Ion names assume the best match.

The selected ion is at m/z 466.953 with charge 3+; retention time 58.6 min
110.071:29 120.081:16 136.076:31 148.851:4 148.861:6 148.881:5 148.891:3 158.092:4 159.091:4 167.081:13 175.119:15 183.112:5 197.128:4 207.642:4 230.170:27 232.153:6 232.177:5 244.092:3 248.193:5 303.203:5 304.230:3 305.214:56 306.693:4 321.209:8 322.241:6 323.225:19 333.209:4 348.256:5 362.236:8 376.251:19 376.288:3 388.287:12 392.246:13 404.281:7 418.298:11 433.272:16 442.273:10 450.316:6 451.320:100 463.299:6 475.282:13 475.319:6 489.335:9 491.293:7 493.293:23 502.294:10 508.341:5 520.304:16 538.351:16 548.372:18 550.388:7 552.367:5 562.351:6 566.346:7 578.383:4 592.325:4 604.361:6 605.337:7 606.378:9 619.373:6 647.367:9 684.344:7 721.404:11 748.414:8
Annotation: [(451.320, "y1 +K[+304.2071]"), (550.388, "y2 +V"), (392.246, "b1 +[+304.2071]-S"), (493.293, "b2 +T"), (606.378, "b3 +L"), (721.404, "b4 +D"), (475.282, "b2-H2O"), (578.383, "a3"), (305.214, "whole tag")]
Candidate: [+304.2071]-STLDQVK[+304.2071] [0.98]
Mods: a TMTpro tag on the N-terminus and a TMTpro tag on K7; Elemental formula: C49[13C]14H109N11[15N]4O19; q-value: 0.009; Protein: Zinc finger matrin-type protein 2 (Zmat2, Q9CPW7); Organism: Mus musculus; Neutral mass: 1397.837 Da

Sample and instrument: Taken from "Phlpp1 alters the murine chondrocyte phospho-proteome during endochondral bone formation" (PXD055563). Species of origin: Mus musculus. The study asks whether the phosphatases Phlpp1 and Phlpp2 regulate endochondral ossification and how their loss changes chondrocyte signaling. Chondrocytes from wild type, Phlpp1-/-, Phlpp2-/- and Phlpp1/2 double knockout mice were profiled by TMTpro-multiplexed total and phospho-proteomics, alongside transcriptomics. enzyme=trypsin. Instrument: Orbitrap Fusion Lumos.